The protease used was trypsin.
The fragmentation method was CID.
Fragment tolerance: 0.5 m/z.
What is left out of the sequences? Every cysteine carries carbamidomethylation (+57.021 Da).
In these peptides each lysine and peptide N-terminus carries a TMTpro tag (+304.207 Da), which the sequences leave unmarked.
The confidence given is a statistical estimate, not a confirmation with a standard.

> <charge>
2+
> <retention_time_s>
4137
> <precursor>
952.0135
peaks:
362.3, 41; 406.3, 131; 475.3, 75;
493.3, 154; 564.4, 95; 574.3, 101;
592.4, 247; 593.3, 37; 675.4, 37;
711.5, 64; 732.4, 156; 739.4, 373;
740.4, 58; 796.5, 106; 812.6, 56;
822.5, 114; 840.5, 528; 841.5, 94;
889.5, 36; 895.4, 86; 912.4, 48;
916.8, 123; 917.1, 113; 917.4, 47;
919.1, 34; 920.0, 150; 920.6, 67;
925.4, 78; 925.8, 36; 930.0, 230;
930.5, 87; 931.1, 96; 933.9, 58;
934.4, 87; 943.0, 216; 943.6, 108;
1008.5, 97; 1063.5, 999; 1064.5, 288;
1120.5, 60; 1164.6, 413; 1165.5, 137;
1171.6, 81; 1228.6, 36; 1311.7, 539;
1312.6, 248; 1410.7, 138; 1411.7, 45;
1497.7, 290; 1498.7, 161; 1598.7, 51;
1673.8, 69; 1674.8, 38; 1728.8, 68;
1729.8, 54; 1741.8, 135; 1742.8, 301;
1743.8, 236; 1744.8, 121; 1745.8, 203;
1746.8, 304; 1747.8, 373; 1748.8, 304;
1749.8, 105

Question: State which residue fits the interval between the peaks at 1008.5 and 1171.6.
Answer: It works out to 163.1, which fits tyrosine (Y) (residue mass 163.1).

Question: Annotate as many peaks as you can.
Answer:
- y6, 675.4
- y7, 732.4
- y8, 895.4
- y10, 1063.5
- y11, 1164.6
- y12, 1311.7
- y13, 1410.7
- y14, 1497.7
- b1, 406.3
- b2, 493.3
- b3, 592.4
- b4, 739.4
- b5, 840.5
- b7, 1008.5
- b8, 1171.6
- b9, 1228.6
- b14, 1728.8
- b2-H2O, 475.3
- b3-H2O, 574.3
- b5-H2O, 822.5
- b6-NH3, 920.6
- a3, 564.4
- a4, 711.5
- a5, 812.6
- p-H2O^2+, 943.0
- b3 13C, 593.3
- b4 13C, 740.4
- b5 13C, 841.5
- y10 13C, 1064.5
- y11 13C, 1165.5
- y12 13C, 1312.6
- y13 13C, 1411.7
- y14 13C, 1498.7
- b14 13C, 1729.8

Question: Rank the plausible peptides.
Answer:
- TSVFTPAYGSVTNVR: secure

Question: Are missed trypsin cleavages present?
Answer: It has none.

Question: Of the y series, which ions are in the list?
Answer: y6, y7, y8, y10, y11, y12, y13 and y14.